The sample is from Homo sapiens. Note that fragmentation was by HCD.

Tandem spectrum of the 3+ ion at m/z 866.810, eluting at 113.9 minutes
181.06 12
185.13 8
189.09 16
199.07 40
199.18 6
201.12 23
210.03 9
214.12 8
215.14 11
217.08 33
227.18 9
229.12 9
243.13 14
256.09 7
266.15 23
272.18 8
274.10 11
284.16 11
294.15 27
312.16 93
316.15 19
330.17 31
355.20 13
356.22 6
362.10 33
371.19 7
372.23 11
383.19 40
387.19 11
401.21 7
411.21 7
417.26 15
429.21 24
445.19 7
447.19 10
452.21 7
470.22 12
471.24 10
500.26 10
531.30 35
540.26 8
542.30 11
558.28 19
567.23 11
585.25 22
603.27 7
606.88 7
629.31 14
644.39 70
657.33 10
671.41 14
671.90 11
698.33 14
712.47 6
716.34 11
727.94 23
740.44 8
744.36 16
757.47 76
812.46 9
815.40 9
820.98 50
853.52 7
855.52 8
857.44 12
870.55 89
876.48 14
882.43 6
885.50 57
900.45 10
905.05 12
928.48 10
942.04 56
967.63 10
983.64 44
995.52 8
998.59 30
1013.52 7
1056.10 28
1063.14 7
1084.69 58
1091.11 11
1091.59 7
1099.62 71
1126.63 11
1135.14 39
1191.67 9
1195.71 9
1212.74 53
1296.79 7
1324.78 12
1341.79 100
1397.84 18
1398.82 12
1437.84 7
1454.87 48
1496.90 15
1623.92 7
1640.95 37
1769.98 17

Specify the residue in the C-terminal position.
K, that is, lysine.

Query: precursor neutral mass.
First m/z − 1.00728, then × 3: 2597.408 Da.

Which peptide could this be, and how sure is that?
ESLASDLLEWIEQTIIILNNRK
Estimated confidence: near certain, 99%

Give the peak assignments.
ion	m/z
y11	1341.79
b3-H2O	312.16
y7	870.55
y6	757.47
y18++	1099.62
y5	644.39
y9	1084.69
y14++	885.50
y15++	942.04
y10	1212.74
y13++	820.98
y12	1454.87
y8	983.64
b2-H2O	199.07
b4-H2O	383.19
y19++	1135.14
y13	1640.95
y4	531.30
b2	217.08
b3	330.17
y16++	998.59
y17++	1056.10
internal LEW	429.21
internal SL	201.12
y12++	727.94
b6-H2O	585.25
internal SDL	316.15
a2	189.09
y3	417.26
internal LE	243.13
b5-H2O	470.22
y18-NH3++	1091.11
y19-NH3++	1126.63
internal LASD	387.19
internal LLEW	542.30
b7	716.34
internal TI	215.14
internal ASD	274.10
internal DLLE	471.24
y13-NH3++	812.46
y10-NH3	1195.71
internal DL	229.12
internal LL	227.18
y20++	1191.67
internal LA	185.13
y6-NH3	740.44
y13-NH3	1623.92
y12-NH3	1437.84
y10++	606.88
b6	603.27
b4	401.21
y7-NH3	853.52
internal ASD-H2O	256.09
internal IEQ	371.19
internal LLE	356.22
internal LL-CO	199.18